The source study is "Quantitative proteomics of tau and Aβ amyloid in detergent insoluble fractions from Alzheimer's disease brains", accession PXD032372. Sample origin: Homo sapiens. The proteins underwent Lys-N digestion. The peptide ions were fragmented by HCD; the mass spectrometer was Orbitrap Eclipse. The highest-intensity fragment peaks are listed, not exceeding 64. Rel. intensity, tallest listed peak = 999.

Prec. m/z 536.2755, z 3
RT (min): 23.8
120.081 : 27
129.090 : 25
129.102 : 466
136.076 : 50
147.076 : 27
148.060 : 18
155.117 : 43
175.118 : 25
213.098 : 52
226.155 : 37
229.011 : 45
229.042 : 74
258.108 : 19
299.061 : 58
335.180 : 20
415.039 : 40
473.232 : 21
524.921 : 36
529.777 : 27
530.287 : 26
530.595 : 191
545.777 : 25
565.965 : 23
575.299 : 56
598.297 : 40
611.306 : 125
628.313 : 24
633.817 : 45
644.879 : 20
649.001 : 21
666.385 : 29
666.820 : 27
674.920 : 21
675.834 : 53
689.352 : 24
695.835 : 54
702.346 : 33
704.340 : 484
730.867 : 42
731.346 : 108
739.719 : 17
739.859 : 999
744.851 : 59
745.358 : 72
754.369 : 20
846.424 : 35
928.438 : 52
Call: KAGEYIFERGSRHG - 99%
Formula: C70H107N23O21
Theoretical neutral mass: 1605.8012 Da
Error: +2.2 ppm
Share of listed intensity explained: 59%
Backbone bonds with an ion: 8 of 13
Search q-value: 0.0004
From protein: Methylmalonate-semialdehyde/malonate-semialdehyde dehydrogenase [acylating], mitochondrial (ALDH6A1, Q02252)
Location: 264-277
Neutral mass: 1605.805 Da
Residues whose order the peaks leave open: F7-E8, R9-R12, H13-G14
Interpreted peaks:
mz,ion
739.859,y13++
704.340,y12++
530.595,parent-NH3+++
611.306,y10++
731.346,y13-NH3++
675.834,y11++
213.098,y2
928.438,y8-NH3
136.076,imm Y
666.820,y11-H2O++
529.777,y9++
120.081,b3-H2O++
689.352,b12-NH3++
473.232,y8++
335.180,y6++
258.108,int AGE